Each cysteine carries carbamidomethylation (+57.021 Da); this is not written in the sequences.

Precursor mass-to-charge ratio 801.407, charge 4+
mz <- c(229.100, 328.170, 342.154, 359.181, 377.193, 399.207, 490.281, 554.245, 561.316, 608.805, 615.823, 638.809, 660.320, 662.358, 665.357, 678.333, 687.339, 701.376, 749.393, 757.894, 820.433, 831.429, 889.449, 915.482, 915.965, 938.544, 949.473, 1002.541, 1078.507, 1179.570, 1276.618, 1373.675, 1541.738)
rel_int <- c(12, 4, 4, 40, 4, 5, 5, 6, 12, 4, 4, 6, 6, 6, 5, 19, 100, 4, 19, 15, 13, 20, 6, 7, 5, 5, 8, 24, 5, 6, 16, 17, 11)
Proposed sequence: RKGM[Oxidation]DTLALPMVANFPAPPTEEASTAIW[Oxidation]R (confidence 70%)
Peak assignments: y2 +W[Oxidation]R (377.193), y3 +I (490.281), y4 +A (561.316), y5 +T (662.358), y6 +S (749.393), y7 +A (820.433), y8 +E (949.473), y9 +E (1078.507), y10 +T (1179.570), y11 +P (1276.618), y11^2 (638.809), y12 +P (1373.675), y12^2 (687.339), y14 +PA (1541.738), b8 (889.449), b9 +L (1002.541), b11^2 +PM (615.823), b12^2 +V (665.357), b14^2 +AN (757.894), b15^2 +F (831.429), b17^2 +PA (915.482), y2-18 (359.181), y12-18^2 (678.333), b9-64 (938.544), internal PM (229.100), internal PMV (328.170), internal PMVA (399.207), internal PPTEE (554.245), internal PMVANF (660.320)

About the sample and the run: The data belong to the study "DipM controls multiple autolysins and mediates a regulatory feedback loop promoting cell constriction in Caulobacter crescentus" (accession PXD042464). Source organism: Caulobacter vibrioides. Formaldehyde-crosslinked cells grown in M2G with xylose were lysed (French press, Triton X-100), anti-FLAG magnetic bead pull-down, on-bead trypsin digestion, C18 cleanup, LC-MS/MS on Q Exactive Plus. Sample conditions: strain: NA1000 derivative; material: cells; extract: anti-FLAG co-immunoprecipitation after formaldehyde crosslinking. The enzyme used for digestion was trypsin. The measurements used Q Exactive Plus as the mass spectrometer and HCD for fragmentation.